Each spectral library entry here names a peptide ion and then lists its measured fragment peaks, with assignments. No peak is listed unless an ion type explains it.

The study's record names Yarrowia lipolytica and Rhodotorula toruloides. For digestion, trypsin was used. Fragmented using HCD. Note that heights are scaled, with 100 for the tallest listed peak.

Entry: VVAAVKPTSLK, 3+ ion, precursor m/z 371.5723
115.086	10	int(AA-CO)
129.101	91	y1-H2O
130.085	19	y1-NH3
143.081	11	int(AA)
143.117	14	int(VA-CO)
147.112	26	y1
171.112	17	int(VA)
171.148	100	a2
199.143	25	b2
228.170	12	int(VK)
242.149	29	int(VAA)
260.197	5	y2
268.128	10	int(PTS-H2O)
270.182	6	b3
273.168	4	y5²⁺
286.138	6	int(PTS)
313.221	3	a4
328.702	5	y6-NH3²⁺
337.216	10	y6²⁺
341.217	3	b4
347.227	10	y3
386.750	7	y7²⁺
399.221	7	int(PTSL)
422.267	27	y8²⁺
448.275	8	y4
457.786	73	y9²⁺
507.320	16	y10²⁺
527.318	14	y5-H2O
545.329	95	y5
673.423	44	y6
772.491	26	y7
843.529	14	y8
914.570	5	y9
Estimated confidence: 99%

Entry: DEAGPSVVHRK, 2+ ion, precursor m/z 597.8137
110.070	20	imm H
129.101	14	y1-H2O
130.085	9	y1-NH3
147.112	18	y1
217.081	30	a2
245.076	57	b2
303.215	13	y2
316.113	14	b3
373.135	15	b4
411.748	44	y7²⁺
440.262	83	y8²⁺
475.779	100	y9²⁺
531.296	12	y10-H2O²⁺
531.784	23	y10-NH3²⁺
539.342	32	y4
540.300	39	y10²⁺
588.806	42	p-H2O²⁺
725.443	16	y6
822.493	58	y7
879.514	54	y8
950.549	26	y9
Estimated confidence: 99%

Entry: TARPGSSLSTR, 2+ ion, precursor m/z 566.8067
145.096	9	a2
173.092	13	b2
175.118	22	y1
259.138	8	y2-NH3
312.167	8	b3-NH3
329.193	45	b3
346.170	5	y3-NH3
402.713	12	y8²⁺
472.250	14	y9-NH3²⁺
557.802	36	p-H2O²⁺
558.296	13	p-NH3²⁺
707.372	6	y7
770.412	15	b8
804.418	100	y8
930.498	7	a10
943.494	7	y9-NH3
958.491	14	b10
Estimated confidence: 99%

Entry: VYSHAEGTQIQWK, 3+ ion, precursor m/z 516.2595
110.070	17	imm H
129.101	15	y1-H2O
130.085	9	y1-NH3
136.075	55	imm Y
147.112	19	y1
159.091	14	imm W
225.098	26	int(SH)
235.143	46	a2
263.138	9	b2
296.134	8	int(SHA)
333.191	41	y2
388.160	11	int(YSH)
425.178	8	int(SHAE)
443.239	17	y3-H2O
444.223	23	y3-NH3
459.200	12	int(YSHA)
461.249	20	y3
487.227	10	b4
510.252	10	p-H2O³⁺
558.265	8	b5
574.334	47	y4
599.306	48	y10²⁺
633.813	15	y11-H2O²⁺
642.821	51	y11²⁺
685.366	21	y5-NH3
702.393	22	y5
715.346	28	y12-H2O²⁺
715.838	13	y12-NH3²⁺
724.351	100	y12²⁺
827.367	12	b8-H2O
860.460	22	y7
955.429	9	b9-H2O
973.438	13	b9
989.502	23	y8
1060.543	38	y9
Estimated confidence: 99%

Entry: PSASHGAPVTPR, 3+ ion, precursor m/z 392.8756
110.070	22	imm H
157.096	5	a2
169.132	13	int(PV-CO)
175.118	11	y1
197.104	4	int(SH-CO)
197.128	4	int(PV)
225.097	7	int(SH)
240.613	60	b5²⁺
255.148	6	y2-NH3
266.125	5	int(HGA)
269.124	70	b6²⁺
272.171	12	y2
285.173	33	y5²⁺
304.642	20	b7²⁺
353.158	9	int(ASHG)
356.191	4	y3-NH3
373.219	27	y3
417.731	18	y8²⁺
454.274	6	y4-H2O
461.248	10	y9²⁺
472.288	26	y4
537.246	6	b6
540.283	26	y11²⁺
569.341	100	y5
580.282	6	a7
590.273	4	b7-H2O
608.283	11	b7
640.378	12	y6
697.400	50	y7
834.460	4	y8
Estimated confidence: 99%